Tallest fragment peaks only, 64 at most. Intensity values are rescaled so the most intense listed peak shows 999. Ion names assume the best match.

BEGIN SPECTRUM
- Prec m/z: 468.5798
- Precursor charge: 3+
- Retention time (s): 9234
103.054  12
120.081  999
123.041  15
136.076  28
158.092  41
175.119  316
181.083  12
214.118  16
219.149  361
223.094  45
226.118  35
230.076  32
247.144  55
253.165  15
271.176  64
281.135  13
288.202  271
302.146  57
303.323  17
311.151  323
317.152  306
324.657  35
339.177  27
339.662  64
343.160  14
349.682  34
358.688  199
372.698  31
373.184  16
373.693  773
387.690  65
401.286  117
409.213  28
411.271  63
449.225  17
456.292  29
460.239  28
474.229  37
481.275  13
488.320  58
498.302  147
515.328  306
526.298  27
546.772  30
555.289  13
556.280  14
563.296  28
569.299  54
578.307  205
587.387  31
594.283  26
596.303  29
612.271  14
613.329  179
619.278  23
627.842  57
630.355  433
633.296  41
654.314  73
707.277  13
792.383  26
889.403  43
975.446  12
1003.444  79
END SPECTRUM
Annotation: 175.119 [y1 +R]; 288.202 [y2 +L]; 401.286 [y3 +L]; 515.328 [y4 +N]; 654.314 [y5 +D(al)]; 247.144 [b2 +FV]; 889.403 [b8]; 1003.444 [b9 +N]; 158.092 [y1-NH3]; 271.176 [y2-NH3]; 498.302 [y4-NH3]; 449.225 [y7-NH3²⁺]; 373.184 [b4-H2O]; 219.149 [a2]; 975.446 [a9]; 120.081 [imm. F]
Rank 1: FVGSVFIDNLLR with an aluminium ion in place of three protons (+23.958 Da) (unlocalised)
Assignment confidence: good

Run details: Recorded for this sample: organism: microbial mat metagenome (Epsilon- and Gammaproteobacteria); material: filamentous microbial biofilm; setting: shallow-water marine gas vent, about 3 m depth; extract: total protein, Laemmli buffer and urea, in-gel trypsin digest; method: label-free nanoLC-MS/MS, C18, Q Exactive HF, data-dependent acquisition. The sample was digested using trypsin.